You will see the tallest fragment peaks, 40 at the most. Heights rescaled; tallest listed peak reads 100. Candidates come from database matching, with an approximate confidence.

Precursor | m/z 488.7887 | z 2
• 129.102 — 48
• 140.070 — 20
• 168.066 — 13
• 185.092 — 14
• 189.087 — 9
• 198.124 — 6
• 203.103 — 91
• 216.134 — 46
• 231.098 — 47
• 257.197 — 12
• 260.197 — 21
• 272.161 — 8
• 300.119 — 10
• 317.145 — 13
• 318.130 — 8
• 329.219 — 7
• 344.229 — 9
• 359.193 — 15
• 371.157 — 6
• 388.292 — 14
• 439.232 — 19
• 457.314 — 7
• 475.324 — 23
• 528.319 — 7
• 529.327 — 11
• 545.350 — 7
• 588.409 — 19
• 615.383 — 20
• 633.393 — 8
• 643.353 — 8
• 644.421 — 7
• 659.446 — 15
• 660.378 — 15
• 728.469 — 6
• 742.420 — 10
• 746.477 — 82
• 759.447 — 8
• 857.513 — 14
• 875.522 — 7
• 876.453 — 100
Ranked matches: {"TESALSKKL": "99%"}
Precursor error: +2.9 ppm
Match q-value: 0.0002
Precursor neutral mass: 975.563 Da
Annotated peaks: a2+ at 203.103 | y7+ at 746.477 | b2+ at 231.098 | internal-SK at 216.134 | y4+ at 475.324 | y2+ at 260.197 | y5+ at 588.409 | b7++ at 359.193 | y6+ at 659.446 | y3+ at 388.292 | y8-H2O+ at 857.513 | internal-KK at 257.197 | b3-H2O+ at 300.119 | internal-SKK at 344.229 | internal-SAL at 272.161 | b3+ at 318.130 | y4-H2O+ at 457.314 | y8+ at 875.522 | internal-LSK at 329.219 | b4-H2O+ at 371.157 | y7-H2O+ at 728.469 | internal-SK-H2O at 198.124

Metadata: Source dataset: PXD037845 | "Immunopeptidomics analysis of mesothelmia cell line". Species sampled: Homo sapiens. A protease was not used on the sample before the peptides were measured. The experiment used Orbitrap Fusion as its mass spectrometer.